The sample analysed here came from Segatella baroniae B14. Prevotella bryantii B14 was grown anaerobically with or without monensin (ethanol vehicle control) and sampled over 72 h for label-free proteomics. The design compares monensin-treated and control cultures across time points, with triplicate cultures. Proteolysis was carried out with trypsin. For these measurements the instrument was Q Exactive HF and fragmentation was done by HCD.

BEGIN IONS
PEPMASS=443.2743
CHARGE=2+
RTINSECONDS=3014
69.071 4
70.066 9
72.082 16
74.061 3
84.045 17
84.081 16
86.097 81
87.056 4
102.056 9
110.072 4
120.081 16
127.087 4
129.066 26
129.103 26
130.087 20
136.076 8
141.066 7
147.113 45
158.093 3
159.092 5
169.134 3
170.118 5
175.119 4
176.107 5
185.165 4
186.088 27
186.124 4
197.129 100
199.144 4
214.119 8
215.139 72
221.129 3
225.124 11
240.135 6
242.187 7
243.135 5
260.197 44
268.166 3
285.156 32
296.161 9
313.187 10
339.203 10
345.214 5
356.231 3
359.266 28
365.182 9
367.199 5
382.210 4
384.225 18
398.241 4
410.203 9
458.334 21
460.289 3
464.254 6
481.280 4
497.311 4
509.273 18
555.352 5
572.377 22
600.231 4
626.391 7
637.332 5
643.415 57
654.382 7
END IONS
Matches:
1. EIANVVLK (0.99)
Precursor error: +1.0 ppm | Share of listed intensity explained: 70% | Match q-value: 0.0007 | From protein: Aminotransferase (PBR_1101, D8E011) | Residues: 188-195 | Organism: Segatella baroniae
Explained peaks: 72.082: immonium V; 84.045: immonium E-H2O; 84.081: immonium K-NH3; 86.097: immonium L/I; 87.056: immonium N; 102.056: a_1; 129.103: y_1-H2O; 130.087: y_1-NH3; 147.113: y_1; 158.093: int(AN-CO); 186.088: int(AN); 186.124: int(NV-CO); 199.144: int(VV); 214.119: int(NV); 215.139: a_2; 225.124: b_2-H2O; 242.187: y_2-H2O; 243.135: b_2; 260.197: y_2; 285.156: int(ANV); 296.161: b_3-H2O; 313.187: int(NVV); 359.266: y_3; 384.225: int(ANVV); 398.241: int(IANV); 410.203: b_4-H2O; 458.334: y_4; 509.273: b_5-H2O; 555.352: y_5-NH3; 572.377: y_5; 626.391: y_6-NH3; 643.415: y_6